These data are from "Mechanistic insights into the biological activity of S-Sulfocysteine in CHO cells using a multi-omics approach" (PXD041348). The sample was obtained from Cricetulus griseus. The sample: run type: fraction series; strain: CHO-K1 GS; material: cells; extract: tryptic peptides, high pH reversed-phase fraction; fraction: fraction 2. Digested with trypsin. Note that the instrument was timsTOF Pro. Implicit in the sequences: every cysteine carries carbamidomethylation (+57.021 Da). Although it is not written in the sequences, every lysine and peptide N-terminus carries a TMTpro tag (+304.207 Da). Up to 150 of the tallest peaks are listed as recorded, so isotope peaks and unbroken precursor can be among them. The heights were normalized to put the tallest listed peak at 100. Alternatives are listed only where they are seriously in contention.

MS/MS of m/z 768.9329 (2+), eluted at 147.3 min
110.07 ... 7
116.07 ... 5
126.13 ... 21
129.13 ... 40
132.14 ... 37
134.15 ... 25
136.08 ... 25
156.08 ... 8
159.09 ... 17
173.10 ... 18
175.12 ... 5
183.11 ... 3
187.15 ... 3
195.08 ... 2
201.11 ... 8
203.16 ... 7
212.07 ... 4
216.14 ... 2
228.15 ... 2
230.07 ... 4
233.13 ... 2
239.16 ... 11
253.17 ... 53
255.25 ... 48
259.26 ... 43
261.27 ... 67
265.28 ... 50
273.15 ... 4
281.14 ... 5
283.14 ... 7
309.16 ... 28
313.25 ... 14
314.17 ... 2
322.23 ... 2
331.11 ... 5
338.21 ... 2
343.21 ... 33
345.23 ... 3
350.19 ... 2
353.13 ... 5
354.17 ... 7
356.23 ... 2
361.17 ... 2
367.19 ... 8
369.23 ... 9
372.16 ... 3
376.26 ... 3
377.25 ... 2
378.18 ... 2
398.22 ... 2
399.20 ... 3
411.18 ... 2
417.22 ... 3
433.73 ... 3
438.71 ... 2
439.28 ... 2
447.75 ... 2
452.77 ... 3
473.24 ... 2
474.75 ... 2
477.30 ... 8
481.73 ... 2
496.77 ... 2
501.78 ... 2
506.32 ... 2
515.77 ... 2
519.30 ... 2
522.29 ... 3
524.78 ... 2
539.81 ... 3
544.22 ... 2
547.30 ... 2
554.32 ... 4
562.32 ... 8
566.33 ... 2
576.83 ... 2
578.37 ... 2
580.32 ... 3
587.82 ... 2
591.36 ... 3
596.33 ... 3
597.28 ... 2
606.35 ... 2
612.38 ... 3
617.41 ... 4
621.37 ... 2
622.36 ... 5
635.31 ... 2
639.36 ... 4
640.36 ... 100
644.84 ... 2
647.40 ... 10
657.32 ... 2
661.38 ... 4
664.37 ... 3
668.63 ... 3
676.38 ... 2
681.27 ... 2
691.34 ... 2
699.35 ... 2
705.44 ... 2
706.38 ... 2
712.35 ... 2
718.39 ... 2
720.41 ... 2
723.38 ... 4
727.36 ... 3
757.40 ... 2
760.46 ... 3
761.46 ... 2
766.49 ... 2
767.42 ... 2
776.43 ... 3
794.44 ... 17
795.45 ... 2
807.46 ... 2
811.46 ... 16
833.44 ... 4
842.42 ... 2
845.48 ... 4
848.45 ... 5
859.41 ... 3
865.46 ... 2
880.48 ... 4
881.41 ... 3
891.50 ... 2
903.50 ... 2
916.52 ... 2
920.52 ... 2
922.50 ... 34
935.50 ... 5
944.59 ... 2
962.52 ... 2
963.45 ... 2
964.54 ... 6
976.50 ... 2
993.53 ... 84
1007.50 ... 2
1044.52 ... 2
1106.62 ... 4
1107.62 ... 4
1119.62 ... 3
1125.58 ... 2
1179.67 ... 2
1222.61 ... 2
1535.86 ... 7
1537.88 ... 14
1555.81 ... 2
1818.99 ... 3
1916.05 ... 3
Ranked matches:
#1 ATYPGQAIAEVL (0.95)
Mods: only the fixed ones
Theoretical neutral mass: 1535.8520 Da
Intensity explained: 36%
Cleavages seen: 7 of 11
Protein: Lactadherin isoform X5 (Mfge8, A0A9J7JJT4)
Position in protein: 116-127
Species: Cricetulus griseus
Neutral mass: 1535.851 Da
Termini: one end was not made by the enzyme
Residues whose order the peaks leave open: P4-G5, A9-L12
Peak labels:
126.13: reporter ion
129.13: reporter ion
132.14: reporter ion
134.15: reporter ion
136.08: immonium Y
283.14: int(PGQ)
314.17: int(IAE)
376.26: b(1)
477.30: b(2)
612.38: a(3)
622.36: b(3)-H2O
640.36: b(3)
776.43: b(5)-H2O
794.44: b(5)
795.45: b(5) isotope
880.48: y(9)-NH3
922.50: b(6)
976.50: b(7)-NH3
993.53: b(7)
1106.62: b(8)
1107.62: b(8) isotope